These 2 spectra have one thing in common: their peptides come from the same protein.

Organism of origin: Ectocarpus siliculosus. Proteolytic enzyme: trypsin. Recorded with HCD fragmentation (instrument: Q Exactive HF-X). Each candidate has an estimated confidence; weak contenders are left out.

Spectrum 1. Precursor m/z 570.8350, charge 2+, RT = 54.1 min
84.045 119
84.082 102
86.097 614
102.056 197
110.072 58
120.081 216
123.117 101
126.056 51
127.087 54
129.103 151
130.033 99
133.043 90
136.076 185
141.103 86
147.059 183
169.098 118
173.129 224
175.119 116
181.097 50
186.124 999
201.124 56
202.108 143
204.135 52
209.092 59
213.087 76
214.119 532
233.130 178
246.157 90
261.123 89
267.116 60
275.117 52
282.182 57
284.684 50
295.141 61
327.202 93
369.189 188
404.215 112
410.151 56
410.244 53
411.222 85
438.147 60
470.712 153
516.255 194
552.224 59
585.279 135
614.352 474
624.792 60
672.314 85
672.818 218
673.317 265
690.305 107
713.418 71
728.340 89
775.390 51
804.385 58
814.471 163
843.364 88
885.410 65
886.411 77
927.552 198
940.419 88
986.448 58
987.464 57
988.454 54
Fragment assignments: a2+ at 186.124; imm L/I at 86.097; b2+ at 214.119; y6+ at 614.352; y9+ at 927.552; imm E at 102.056; y8+ at 814.471; y1-H2O+ at 129.103; imm E-H2O at 84.045; y4+ at 404.215; imm K-NH3 at 84.082; b3+ at 327.202; b4-NH3+ at 411.222; y7+ at 713.418; PIA internal at 282.182; b4-H2O+ at 410.244; y2+ at 204.135
Proposed sequence: NVITVPIAEGK (confidence 0.99)

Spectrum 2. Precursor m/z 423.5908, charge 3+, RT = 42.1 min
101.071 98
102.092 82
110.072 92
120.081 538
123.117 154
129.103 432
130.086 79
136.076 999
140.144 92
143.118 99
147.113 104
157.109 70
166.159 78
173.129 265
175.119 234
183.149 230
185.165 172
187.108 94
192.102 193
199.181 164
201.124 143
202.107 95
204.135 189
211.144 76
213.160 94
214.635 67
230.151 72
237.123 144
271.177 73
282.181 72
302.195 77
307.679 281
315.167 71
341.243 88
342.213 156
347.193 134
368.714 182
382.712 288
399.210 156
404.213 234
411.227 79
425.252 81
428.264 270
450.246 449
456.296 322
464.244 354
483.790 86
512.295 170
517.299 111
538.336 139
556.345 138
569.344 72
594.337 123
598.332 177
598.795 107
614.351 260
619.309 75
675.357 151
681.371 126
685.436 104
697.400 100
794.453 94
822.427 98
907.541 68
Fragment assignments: y1-H2O+ at 129.103; y6++ at 307.679; y6+ at 614.351; y4+ at 404.213; y2+ at 204.135; b3+ at 342.213; b5-H2O+ at 538.336; b5+ at 556.345; y5+ at 517.299; y1+ at 147.113; y2-NH3+ at 187.108; y1-NH3+ at 130.086; y3-H2O+ at 315.167
Proposed sequence: KNVITVPIAEGK (confidence 0.98)
Further peaks fit a co-eluting peptide: YTVLISPHVNK, charge 3, m/z 424.24; its peaks: y5+ at 594.337; y6+ at 681.371; y7+ at 794.453; y8+ at 907.541

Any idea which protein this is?
Small ribosomal subunit protein uS5c (rps5, D1J736).

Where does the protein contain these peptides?
KNVITVPIAEGK (68-79), NVITVPIAEGK (69-79).

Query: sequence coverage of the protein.
Together they cover 12 out of 167 residues (7%).